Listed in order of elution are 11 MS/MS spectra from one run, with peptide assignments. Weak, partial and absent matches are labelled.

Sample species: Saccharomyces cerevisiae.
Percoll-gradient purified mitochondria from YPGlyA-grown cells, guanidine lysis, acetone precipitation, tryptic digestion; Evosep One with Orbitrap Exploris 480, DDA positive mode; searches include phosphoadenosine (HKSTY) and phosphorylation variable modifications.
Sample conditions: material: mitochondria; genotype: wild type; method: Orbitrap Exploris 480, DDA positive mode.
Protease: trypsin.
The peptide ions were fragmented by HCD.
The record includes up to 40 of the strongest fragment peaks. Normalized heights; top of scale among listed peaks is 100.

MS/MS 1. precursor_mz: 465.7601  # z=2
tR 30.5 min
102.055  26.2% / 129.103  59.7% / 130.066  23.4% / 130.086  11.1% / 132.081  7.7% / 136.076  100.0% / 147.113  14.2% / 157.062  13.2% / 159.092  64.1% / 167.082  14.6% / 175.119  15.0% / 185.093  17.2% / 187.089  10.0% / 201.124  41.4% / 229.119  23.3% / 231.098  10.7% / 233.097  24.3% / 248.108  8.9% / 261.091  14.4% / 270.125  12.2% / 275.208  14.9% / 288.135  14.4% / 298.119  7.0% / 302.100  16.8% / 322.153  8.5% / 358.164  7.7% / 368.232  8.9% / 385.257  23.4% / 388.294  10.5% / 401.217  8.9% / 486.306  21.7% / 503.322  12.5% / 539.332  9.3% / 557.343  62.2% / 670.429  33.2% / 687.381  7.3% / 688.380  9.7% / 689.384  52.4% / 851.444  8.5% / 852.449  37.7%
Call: EMIATPIR
Confidence: 99%
PTMs: none | Molecular formula: C40H71N11O12S | Mass error: +5.6 ppm | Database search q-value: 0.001 | Residues whose order the peaks leave open: E1-M2, P6-I7
Labelled peaks:
102.055: a(1)
175.119: y(1)
233.097: a(2)
261.091: b(2)
368.232: y(3)-NH3
385.257: y(3)
486.306: y(4)
539.332: y(5)-H2O
557.343: y(5)
670.429: y(6)
Likely co-fragmented peptide: VEEWYGEDLKK, charge 3, m/z 465.90; its peaks: y(1) 147.113, b(2) 229.119, y(2) 275.208, b(3) 358.164, y(3) 388.294, y(4) 503.322, y(6) 689.384, y(7) 852.449

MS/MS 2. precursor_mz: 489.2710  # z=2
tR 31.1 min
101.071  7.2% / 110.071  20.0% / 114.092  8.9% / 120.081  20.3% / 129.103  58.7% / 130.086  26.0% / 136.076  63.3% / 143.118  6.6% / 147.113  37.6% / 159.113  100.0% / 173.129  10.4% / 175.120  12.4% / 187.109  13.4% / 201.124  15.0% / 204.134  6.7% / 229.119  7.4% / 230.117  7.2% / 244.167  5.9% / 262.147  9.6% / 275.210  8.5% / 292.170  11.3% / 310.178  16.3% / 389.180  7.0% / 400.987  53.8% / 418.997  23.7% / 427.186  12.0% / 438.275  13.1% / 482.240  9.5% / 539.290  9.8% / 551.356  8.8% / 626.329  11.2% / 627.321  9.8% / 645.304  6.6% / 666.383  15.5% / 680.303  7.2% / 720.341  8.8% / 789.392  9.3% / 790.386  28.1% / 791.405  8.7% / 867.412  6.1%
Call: [-17.0265]-QSLDIYKK
Confidence: 99%
PTMs: cyclisation to pyroglutamate on the N-terminus | Molecular formula: C45H72N10O14 | Mass error: +4.6 ppm | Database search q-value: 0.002 | Residues whose order the peaks leave open: Q1-L3
Labelled peaks:
101.071: Q immonium
129.103: y(1)-H2O
130.086: y(1)-NH3
136.076: Y immonium
147.113: y(1)
275.210: y(2)
427.186: b(4)
438.275: y(3)
551.356: y(4)
666.383: y(5)

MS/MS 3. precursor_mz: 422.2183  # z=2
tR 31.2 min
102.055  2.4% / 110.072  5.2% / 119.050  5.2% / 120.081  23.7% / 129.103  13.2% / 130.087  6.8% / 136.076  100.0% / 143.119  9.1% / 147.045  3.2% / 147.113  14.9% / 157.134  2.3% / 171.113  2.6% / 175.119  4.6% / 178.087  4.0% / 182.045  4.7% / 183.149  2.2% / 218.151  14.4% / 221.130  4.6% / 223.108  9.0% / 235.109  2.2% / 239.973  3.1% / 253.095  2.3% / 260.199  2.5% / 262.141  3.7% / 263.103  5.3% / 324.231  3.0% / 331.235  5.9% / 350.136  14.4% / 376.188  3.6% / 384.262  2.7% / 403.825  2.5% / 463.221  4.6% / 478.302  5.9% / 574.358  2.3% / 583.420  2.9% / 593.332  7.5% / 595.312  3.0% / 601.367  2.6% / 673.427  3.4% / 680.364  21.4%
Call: YSDFLAK
Confidence: 99%
PTMs: none | Molecular formula: C40H58N8O12 | Mass error: +5.5 ppm | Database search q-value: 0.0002 | Residues whose order the peaks leave open: none
Labelled peaks:
120.081: F immonium
129.103: y(1)-H2O
130.087: y(1)-NH3
136.076: Y immonium
147.113: y(1)
218.151: y(2)
223.108: a(2)
235.109: int(DF-CO)
263.103: int(DF)
331.235: y(3)
350.136: int(SDF)
376.188: int(DFL)
463.221: int(SDFL)
478.302: y(4)
593.332: y(5)
680.364: y(6)

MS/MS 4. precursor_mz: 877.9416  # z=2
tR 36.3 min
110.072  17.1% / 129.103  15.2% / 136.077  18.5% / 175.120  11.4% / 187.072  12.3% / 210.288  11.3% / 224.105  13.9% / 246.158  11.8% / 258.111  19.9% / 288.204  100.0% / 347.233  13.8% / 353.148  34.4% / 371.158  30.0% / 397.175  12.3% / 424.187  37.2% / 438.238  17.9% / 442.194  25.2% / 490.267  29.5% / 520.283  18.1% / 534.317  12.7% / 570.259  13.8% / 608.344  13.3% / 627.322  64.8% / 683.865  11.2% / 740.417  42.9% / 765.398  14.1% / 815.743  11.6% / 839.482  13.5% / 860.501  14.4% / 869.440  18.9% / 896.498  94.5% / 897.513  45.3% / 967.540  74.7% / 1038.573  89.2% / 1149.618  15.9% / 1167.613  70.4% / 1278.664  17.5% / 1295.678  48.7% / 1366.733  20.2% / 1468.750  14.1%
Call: EGTTAQEAAGVIHSDLR
Confidence: 99%
PTMs: none | Molecular formula: C72H119N23O28 | Mass error: +5.2 ppm | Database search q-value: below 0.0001 | Residues whose order the peaks leave open: E1-G2, S14-D15
Labelled peaks:
110.072: H immonium
175.120: y(1)
187.072: b(2)
258.111: int(QE)
288.204: y(2)
371.158: b(4)-H2O
442.194: b(5)-H2O
490.267: y(4)
570.259: b(6)-H2O
627.322: y(5)
683.865: y(13)^2
740.417: y(6)
839.482: y(7)
869.440: parent-NH3^2
896.498: y(8)
967.540: y(9)
1038.573: y(10)
1149.618: y(11)-H2O
1167.613: y(11)
1278.664: y(12)-NH3
1295.678: y(12)
1366.733: y(13)

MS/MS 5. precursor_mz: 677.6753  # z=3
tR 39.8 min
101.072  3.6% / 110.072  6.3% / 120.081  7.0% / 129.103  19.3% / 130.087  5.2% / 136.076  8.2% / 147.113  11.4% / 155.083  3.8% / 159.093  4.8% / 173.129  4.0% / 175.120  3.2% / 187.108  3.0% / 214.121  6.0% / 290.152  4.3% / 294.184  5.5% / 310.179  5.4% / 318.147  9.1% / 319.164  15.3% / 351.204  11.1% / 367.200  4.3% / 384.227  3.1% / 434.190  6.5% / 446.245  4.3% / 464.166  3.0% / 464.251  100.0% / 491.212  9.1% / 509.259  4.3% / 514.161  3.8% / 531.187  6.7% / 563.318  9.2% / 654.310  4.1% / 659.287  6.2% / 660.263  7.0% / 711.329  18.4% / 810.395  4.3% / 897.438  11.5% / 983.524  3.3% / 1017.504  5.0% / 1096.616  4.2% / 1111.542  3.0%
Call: KLQESYGQTVSVGGMGFSR
Confidence: 90%
PTMs: none | Molecular formula: C87H139N25O29S | Mass error: +7.4 ppm | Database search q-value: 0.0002 | Residues whose order the peaks leave open: K1-V10, G14-S18
Labelled peaks:
101.072: Q immonium
120.081: F immonium
136.076: Y immonium
175.120: y(1)
509.259: b(9)-H2O^2
654.310: y(6)
711.329: y(7)
810.395: y(8)
897.438: y(9)
1017.504: b(9)-H2O

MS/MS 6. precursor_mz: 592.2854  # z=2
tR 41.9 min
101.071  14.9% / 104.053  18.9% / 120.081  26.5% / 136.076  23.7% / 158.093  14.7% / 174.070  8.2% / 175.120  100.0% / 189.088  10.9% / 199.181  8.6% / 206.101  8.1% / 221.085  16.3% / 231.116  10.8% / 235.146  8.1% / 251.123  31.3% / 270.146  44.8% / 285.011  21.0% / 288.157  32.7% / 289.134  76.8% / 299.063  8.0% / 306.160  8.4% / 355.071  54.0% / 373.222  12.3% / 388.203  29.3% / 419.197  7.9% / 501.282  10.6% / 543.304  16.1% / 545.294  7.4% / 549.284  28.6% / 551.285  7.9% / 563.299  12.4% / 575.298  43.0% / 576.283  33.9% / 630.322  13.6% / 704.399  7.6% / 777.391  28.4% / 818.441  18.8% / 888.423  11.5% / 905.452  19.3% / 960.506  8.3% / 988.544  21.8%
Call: MFQFEQPTR
Confidence: 99%
PTMs: none | Molecular formula: C53H78N14O15S | Mass error: +6.0 ppm | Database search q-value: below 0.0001 | Residues whose order the peaks leave open: M1-F2, P7-T8
Labelled peaks:
101.071: Q immonium
104.053: M immonium
120.081: F immonium
158.093: y(1)-NH3
175.120: y(1)
251.123: a(2)
373.222: y(3)
501.282: y(4)
630.322: y(5)
777.391: y(6)
888.423: y(7)-NH3
905.452: y(7)

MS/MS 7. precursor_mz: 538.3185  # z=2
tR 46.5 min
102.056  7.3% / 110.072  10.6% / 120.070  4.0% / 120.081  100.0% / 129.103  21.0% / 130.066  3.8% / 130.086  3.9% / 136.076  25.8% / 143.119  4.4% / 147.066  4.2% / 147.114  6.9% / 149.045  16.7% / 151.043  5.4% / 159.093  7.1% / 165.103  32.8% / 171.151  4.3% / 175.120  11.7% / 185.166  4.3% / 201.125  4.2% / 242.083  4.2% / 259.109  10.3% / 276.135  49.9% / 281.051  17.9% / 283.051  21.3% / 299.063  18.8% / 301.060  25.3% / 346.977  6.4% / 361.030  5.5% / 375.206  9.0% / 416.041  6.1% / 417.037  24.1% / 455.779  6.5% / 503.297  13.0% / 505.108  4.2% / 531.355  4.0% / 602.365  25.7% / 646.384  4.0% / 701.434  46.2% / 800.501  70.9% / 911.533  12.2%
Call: FQVVVLNTR
Confidence: 99%
PTMs: none | Molecular formula: C49H82N14O13 | Mass error: +3.6 ppm | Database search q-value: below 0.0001 | Residues whose order the peaks leave open: F1-Q2, L6-T8
Labelled peaks:
120.081: F immonium
175.120: y(1)
259.109: b(2)-NH3
276.135: b(2)
375.206: b(3)
455.779: y(8)-H2O^2
503.297: y(4)
602.365: y(5)
701.434: y(6)
800.501: y(7)
911.533: y(8)-NH3

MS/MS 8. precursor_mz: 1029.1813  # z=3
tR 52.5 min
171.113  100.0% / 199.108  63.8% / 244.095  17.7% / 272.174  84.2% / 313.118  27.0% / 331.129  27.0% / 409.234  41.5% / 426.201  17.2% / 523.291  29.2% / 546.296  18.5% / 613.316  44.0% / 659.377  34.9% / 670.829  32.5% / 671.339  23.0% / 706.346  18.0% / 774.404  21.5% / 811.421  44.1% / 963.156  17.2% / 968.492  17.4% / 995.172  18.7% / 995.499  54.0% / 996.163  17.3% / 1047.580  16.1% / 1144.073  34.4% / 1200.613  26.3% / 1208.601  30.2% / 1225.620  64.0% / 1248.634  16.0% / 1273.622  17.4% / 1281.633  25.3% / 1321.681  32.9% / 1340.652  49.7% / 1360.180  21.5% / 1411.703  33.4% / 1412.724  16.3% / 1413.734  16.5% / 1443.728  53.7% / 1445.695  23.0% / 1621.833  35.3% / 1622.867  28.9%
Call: ENSIELINSISHNPQSSSTGLEGLSESKK
Confidence: 60%
Labelled peaks:
244.095: b(2)
313.118: b(3)-H2O
331.129: b(3)
426.201: b(4)-H2O
1047.580: y(10)
1144.073: y(22)^2
1200.613: b(11)
1248.634: y(24)-NH3^2
1321.681: y(25)^2
1412.724: y(27)-H2O^2

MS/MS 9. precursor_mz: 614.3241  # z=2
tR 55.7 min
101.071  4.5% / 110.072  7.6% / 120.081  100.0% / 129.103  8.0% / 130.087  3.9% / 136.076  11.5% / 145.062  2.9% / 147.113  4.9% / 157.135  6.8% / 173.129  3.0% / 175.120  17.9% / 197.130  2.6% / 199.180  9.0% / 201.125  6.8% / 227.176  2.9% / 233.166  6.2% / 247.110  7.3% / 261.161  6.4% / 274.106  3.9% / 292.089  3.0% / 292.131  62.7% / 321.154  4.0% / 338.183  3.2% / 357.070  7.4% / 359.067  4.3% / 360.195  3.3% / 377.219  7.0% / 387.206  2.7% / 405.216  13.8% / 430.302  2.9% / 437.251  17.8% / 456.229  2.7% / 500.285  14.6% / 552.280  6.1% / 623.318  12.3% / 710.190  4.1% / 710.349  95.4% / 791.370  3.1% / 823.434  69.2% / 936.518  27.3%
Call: SGFLISADVYR
Confidence: 99%
PTMs: none | Molecular formula: C56H86N14O17 | Mass error: +3.3 ppm | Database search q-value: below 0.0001 | Residues whose order the peaks leave open: S1-G2
Labelled peaks:
120.081: F immonium
136.076: Y immonium
145.062: b(2)
173.129: int(IS-CO)
175.120: y(1)
199.180: int(LI-CO)
201.125: int(IS)
227.176: int(LI)
233.166: int(FL-CO)
261.161: int(FL)
274.106: int(SAD)
292.131: b(3)
321.154: y(2)-NH3
338.183: y(2)
377.219: a(4)
387.206: b(4)-H2O
405.216: b(4)
437.251: y(3)
500.285: b(5)-H2O
552.280: y(4)
623.318: y(5)
710.349: y(6)
823.434: y(7)
936.518: y(8)

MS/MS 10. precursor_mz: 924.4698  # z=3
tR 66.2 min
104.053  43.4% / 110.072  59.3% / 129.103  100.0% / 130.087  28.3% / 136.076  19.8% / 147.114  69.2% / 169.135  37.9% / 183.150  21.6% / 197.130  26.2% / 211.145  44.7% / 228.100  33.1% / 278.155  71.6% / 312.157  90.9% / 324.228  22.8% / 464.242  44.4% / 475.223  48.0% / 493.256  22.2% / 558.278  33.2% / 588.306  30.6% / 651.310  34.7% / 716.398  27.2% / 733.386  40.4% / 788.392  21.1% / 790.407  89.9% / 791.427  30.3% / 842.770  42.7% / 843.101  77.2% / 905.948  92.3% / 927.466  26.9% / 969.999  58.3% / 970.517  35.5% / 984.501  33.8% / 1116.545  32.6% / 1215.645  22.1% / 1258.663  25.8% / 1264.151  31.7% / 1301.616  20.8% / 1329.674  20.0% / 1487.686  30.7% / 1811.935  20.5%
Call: GSTPVDYLKPIIADADMGHGGPTTVMK
Confidence: 90%
PTMs: none | Molecular formula: C121H195N31O39S2 | Mass error: +7.4 ppm | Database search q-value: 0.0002 | Residues whose order the peaks leave open: G1-T3, P4-L8, P10-I12, A13-D14, A15-D16, G21-V25
Labelled peaks:
104.053: M immonium
110.072: H immonium
129.103: y(1)-H2O
130.087: y(1)-NH3
136.076: Y immonium
147.114: y(1)
169.135: int(PV-CO)
183.150: int(PI-CO)
197.130: int(PV)
211.145: int(PI)
228.100: b(3)-H2O
278.155: y(2)
312.157: int(PVD)
324.228: int(PII)
464.242: y(9)^2
475.223: int(PVDY)
558.278: y(11)^2
588.306: int(PVDYL)
651.310: y(13)^2
716.398: int(PVDYLK)
733.386: y(7)
790.407: y(8)
842.770: y(24)^3
843.101: y(24)^3 13C
905.948: y(18)^2
927.466: y(9)
969.999: y(19)^2
984.501: y(10)
1301.616: y(13)
1487.686: y(15)

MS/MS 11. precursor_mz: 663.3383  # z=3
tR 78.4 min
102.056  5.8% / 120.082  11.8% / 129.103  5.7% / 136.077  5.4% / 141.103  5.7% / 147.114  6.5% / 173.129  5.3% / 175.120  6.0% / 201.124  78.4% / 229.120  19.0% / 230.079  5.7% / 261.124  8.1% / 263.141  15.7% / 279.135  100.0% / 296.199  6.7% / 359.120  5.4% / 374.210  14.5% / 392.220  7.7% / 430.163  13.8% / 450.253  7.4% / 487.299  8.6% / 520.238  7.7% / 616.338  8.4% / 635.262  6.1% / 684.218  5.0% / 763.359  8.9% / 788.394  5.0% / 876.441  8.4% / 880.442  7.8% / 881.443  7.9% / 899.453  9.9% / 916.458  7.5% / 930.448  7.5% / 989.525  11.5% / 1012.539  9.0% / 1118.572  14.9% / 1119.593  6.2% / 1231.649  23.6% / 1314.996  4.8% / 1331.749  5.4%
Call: DIADNEVIELLKDSEER
Confidence: 99%
PTMs: none | Molecular formula: C83H138N22O34 | Mass error: +9.3 ppm | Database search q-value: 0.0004 | Residues whose order the peaks leave open: D1-I2, A3-V7, S14-E16
Labelled peaks:
102.056: E immonium
175.120: y(1)
201.124: a(2)
229.120: b(2)
359.120: int(DNE)
520.238: y(4)
616.338: y(10)^2
635.262: y(5)
763.359: y(6)
876.441: y(7)
880.442: y(15)^2
989.525: y(8)
1118.572: y(9)
1231.649: y(10)